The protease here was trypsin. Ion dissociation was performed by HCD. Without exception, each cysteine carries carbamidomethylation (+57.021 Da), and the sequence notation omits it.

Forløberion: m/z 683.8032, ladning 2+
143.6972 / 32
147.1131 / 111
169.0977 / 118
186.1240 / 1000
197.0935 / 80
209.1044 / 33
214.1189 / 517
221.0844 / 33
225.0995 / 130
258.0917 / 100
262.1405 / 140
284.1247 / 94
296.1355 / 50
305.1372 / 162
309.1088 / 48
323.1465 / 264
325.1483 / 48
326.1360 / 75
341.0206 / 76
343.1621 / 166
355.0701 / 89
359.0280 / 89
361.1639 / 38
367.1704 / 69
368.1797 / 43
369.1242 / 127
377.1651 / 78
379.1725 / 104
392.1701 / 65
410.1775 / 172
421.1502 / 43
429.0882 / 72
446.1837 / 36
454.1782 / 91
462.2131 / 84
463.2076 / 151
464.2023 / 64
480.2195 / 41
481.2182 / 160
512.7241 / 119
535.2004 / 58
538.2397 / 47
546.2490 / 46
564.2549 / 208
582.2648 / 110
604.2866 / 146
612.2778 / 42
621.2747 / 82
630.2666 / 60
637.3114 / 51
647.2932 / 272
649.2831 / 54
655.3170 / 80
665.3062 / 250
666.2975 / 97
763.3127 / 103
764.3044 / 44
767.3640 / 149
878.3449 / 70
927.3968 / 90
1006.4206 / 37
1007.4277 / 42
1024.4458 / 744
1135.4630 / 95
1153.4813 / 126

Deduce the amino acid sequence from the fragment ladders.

The precursor has m/z 683.8032 and charge 2+, which gives a neutral mass of 1365.592 Da.

In the y series, reading runs from the C-terminus and begins at water plus a proton (19.018):
y1 147.1131: +128.0953 = K
y2 262.1405: +115.0274 = D
y3 377.1651: +115.0246 = D
y5 604.2866: +227.1215 = possibly A + R, or L/I + N, or Q + V
y6 767.3640: +163.0774 = Y
y7 927.3968: +160.0328 = C(+57.02)
y8 1024.4458: +97.0490 = P
y9 1153.4813: +129.0355 = E
Spacing between the final y ion and MH+: 213.12 = possibly G + R, or N + V

b series, read from the N-terminus, starting from a proton (1.007):
b2 214.1189: +213.1116 = possibly G + R, or N + V
b3 343.1621: +129.0432 = E
b(n) 763.3127: +420.1506 = a gap that this step does not resolve

What the steps support is <213.1116>EPCY<227.1215>DDK; they leave the rest open.

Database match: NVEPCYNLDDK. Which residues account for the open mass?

Gap 213.1116 -> NV (213.111)
Gap 227.1215 -> NL (227.127)
Whole peptide: calculated 1365.587 Da, measured 1365.592.

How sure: very strong, 99%
Annotation:
y1: 147.1131
a2: 186.1240
b2-17: 197.0935
b2: 214.1189
int PC: 258.0917
y2: 262.1405
b3-18: 325.1483
b3-17: 326.1360
b3: 343.1621
y3: 377.1651
y7(2+): 464.2023
y8(2+): 512.7241
int PCYN: 535.2004
y5: 604.2866
b6: 763.3127
y6: 767.3640
y7: 927.3968
y8-18: 1006.4206
y8-17: 1007.4277
y8: 1024.4458
y9-18: 1135.4630
y9: 1153.4813